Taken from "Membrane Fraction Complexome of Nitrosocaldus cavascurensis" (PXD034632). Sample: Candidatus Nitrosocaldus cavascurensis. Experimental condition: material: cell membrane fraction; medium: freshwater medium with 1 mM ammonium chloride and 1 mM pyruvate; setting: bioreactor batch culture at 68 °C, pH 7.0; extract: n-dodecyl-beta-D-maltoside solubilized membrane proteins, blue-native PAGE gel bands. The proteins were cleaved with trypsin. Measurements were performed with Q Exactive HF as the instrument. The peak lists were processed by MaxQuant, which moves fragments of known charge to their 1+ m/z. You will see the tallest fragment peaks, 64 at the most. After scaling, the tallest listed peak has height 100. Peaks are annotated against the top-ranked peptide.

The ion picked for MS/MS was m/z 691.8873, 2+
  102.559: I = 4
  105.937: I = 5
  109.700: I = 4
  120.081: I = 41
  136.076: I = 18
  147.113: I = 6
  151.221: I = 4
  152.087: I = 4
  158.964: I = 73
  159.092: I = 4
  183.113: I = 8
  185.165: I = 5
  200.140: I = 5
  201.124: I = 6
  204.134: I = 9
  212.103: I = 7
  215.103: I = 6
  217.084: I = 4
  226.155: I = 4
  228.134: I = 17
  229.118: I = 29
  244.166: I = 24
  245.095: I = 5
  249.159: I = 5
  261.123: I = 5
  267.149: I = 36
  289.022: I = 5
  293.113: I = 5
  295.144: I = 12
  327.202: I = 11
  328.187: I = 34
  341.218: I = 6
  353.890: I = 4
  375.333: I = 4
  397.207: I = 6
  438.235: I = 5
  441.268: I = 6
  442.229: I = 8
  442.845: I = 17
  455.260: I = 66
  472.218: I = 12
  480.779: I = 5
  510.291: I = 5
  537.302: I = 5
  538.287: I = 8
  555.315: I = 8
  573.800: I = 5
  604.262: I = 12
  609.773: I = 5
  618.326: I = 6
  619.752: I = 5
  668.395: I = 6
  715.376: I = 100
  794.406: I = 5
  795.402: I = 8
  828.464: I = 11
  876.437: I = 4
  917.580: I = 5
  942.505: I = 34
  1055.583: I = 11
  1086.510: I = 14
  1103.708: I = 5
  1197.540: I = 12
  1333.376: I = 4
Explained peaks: 147.113 y1; 244.166 y2; 455.260 y4; 618.326 y5; 715.376 y6; 828.464 y7; 942.505 y8; 1055.583 y9; 229.118 b2; 328.187 b3; 441.268 b4; 555.315 b5; 668.395 b6; 226.155 y2-H2O; 438.235 y4-NH3; 537.302 b5-H2O; 538.287 b5-NH3; 201.124 a2; 200.140 internal LN-CO; 212.103 internal PN; 215.103 internal DV; 228.134 internal LN; 261.123 internal PY; 327.202 internal VLN; 341.218 internal LNI; 442.229 internal DVLN; 472.218 internal PYPN; 136.076 imm(Y)
Proposed peptide: IDVLNIPYPNPK
Reliability: 0.99
PTMs: none
Molecular formula: C65H103N15O18
Calculated mass: 1381.7606 Da
Explained intensity: 57%
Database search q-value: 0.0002
Taxon: Candidatus Nitrosocaldus
Residues whose order the peaks leave open: I1-D2, P9-N10